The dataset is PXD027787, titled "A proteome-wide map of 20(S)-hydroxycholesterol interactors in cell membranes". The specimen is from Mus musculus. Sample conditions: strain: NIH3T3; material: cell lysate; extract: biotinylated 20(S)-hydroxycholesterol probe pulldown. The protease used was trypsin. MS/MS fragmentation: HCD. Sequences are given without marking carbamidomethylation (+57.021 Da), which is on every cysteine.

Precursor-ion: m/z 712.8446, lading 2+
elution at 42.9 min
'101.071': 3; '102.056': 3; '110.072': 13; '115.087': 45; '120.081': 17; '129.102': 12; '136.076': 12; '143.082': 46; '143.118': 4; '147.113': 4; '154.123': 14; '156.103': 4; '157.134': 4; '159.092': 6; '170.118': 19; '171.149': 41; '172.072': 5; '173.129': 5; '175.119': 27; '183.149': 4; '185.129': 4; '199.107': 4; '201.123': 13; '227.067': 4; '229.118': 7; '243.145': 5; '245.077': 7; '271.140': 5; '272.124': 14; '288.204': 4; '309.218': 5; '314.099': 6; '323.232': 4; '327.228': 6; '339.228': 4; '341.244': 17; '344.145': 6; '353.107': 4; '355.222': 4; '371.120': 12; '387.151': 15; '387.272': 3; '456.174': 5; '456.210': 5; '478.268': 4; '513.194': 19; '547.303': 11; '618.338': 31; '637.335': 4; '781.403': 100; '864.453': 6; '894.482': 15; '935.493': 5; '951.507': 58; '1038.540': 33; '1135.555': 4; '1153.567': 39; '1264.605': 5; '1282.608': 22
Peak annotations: y1 +R at 175.119, y2 +I at 288.204, y3 +V at 387.272, y4 +C at 547.303, y5 +A at 618.338, y6 +Y at 781.403, y7 +I at 894.482, y8 +G at 951.507, y9 +S at 1038.540, y10 +D at 1153.567, y11 +E at 1282.608, b1 +(carb)-V at 143.082, b2 +E at 272.124, b3 +D at 387.151, y10-H2O at 1135.555, y11-H2O at 1264.605, b4-H2O at 456.174, b5-H2O at 513.194, a1 at 115.087, int ED-H2O at 227.067, int ED at 245.077, imm E at 102.056, imm Y at 136.076
Best hit: (carb)-VEDSGIYACVIR
P(correct): 80%